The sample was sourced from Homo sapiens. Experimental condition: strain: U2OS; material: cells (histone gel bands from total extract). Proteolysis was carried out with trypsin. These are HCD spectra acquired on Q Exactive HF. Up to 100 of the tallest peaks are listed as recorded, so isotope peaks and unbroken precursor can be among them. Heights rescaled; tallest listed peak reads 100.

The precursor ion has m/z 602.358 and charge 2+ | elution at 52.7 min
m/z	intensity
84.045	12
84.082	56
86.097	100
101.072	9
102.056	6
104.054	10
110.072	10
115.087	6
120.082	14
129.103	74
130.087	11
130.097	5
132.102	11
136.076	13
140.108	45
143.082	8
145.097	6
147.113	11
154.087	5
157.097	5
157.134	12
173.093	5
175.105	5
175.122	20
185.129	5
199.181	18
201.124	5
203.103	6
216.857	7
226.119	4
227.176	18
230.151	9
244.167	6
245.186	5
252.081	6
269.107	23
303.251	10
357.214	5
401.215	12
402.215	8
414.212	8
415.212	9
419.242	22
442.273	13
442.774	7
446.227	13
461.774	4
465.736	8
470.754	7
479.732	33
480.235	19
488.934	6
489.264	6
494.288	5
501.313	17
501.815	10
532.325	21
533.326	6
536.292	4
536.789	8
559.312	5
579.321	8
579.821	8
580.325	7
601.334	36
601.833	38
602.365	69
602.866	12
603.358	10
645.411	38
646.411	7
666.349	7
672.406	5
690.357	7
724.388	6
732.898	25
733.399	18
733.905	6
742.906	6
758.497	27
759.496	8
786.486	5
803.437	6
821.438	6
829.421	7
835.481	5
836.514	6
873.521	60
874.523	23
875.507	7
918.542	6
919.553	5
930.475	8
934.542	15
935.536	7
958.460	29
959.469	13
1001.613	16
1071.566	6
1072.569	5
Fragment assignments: imm K-17 84.08, imm L/I 86.10, imm F 120.08, a2 175.11, y1 175.12, b2 203.10, internal-KDI 357.21, y3 419.24, b4 446.23, y8^2 501.31, y8^2 isotope 501.82, y4 532.33, y4 isotope 533.33, b5 559.31, p^2 602.37, p^2 isotope 602.87, y5 645.41, y5 isotope 646.41, b6 672.41, y6 758.50, y6 isotope 759.50, y7 873.52, y7 isotope 874.52, y8 1001.61
Assignment: TTKDIILPFR (99%)
Chemical formula: C56H94N14O15 | Calculated monoisotopic mass: 1202.7023 Da | Bond coverage: 7 of 9 | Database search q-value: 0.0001 | Source protein: AP-2 complex subunit mu (AP2M1, Q96CW1) | Position in protein: 279-288 | Species: Homo sapiens | Order taken from the database: P8-F9